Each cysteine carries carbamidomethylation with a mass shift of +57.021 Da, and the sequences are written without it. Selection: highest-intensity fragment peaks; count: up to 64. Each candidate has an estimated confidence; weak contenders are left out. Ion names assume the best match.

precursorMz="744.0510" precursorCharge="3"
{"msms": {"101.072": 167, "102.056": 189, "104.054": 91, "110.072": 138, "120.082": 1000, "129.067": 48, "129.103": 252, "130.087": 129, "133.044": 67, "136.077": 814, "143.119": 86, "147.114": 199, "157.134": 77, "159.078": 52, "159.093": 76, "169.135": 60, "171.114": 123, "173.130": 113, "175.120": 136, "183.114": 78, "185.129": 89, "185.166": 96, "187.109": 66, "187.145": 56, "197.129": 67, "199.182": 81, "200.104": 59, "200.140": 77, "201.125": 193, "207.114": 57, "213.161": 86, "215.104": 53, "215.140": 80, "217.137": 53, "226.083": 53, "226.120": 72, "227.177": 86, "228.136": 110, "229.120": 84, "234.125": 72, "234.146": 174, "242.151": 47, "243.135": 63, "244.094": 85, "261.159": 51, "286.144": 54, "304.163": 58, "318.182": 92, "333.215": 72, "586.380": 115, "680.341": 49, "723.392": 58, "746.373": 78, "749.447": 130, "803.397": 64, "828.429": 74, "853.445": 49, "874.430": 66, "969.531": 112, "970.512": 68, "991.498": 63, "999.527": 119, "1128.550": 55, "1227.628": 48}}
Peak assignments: {"101.072": "Imm-Q", "102.056": "Imm-E", "120.082": "Imm-F", "129.103": "y1-H2O", "130.087": "y1-NH3", "136.077": "Imm-Y", "147.114": "y1", "215.140": "y4-NH3²⁺", "234.146": "y2", "318.182": "b3", "333.215": "y3", "999.527": "y8", "1128.550": "y9", "1227.628": "y10"}
Proposed sequence: FGLLDESLQVEFENYLVSK
Estimated confidence: very likely, 90%
Modified residues: none
Chemical formula: C103H156N22O33
Monoisotopic mass: 2229.1205 Da
Intensity explained: 46%
Protein match: Mam33p (MAM33, A0A1D8PRG4)
Protein positions: 212-230
Taxon: Candida albicans
Order not fixed by the main ion series: F1-L3, L4-Q9, F12-L16

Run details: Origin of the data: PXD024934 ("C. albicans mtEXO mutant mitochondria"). Sampled organism(s): Candida albicans. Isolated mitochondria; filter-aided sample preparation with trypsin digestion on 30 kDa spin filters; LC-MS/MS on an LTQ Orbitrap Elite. Sample conditions: material: isolated mitochondria; extract: FASP trypsin digest. The protease here was trypsin. The peptide ions were fragmented by HCD; the mass spectrometer was LTQ Orbitrap Elite.